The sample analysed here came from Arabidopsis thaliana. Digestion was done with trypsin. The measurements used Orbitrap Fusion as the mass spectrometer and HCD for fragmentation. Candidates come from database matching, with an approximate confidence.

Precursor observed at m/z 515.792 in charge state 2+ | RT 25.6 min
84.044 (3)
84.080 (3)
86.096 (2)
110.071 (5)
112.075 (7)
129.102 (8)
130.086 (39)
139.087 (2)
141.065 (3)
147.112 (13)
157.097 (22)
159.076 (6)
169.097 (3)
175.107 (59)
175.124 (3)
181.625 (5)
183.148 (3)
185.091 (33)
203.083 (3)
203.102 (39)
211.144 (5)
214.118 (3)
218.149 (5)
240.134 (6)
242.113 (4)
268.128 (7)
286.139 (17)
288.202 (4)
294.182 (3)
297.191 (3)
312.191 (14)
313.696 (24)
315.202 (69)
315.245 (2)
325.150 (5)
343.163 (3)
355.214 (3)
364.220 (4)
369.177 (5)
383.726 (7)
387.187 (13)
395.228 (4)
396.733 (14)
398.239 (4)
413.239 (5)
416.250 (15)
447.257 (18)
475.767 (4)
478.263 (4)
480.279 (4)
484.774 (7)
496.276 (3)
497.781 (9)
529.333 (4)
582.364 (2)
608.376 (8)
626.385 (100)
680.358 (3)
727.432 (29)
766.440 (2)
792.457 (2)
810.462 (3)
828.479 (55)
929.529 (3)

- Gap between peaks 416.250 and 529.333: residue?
  That is a gap of 113.083, so it matches leucine or isoleucine (L/I) (residue mass 113.084).

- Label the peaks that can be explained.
  147.112: y1 +K; 218.149: y2 +A; 315.202: y3 +P; 416.250: y4 +T; 529.333: y5 +L; 626.385: y6 +P; 313.696: y6(2+); 727.432: y7 +T; 364.220: y7(2+); 828.479: y8 +T; 929.529: y9 +T; 203.102: b2 +TT; 129.102: y1-H2O; 130.086: y1-NH3; 297.191: y3-H2O; 398.239: y4-H2O; 608.376: y6-H2O; 355.214: y7-H2O(2+); 185.091: b2-H2O; 286.139: b3-H2O; 387.187: b4-H2O; 175.107: a2; 169.097: int PA; 183.148: int PL-CO; 211.144: int PL; 294.182: int TPL-H2O; 312.191: int TPL; 413.239: int TTPL; 480.279: int PLTPA; 84.080: imm K-NH3; 86.096: imm L/I

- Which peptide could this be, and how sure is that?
  TTTTPLTPAK
How sure: almost certain, 99%

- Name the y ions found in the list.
  y1, y2, y3, y4, y5, y6, y7, y8 and y9.

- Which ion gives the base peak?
  mz=626.385; ion=y6; description=the last 6 residues (PLTPAK), charge 1+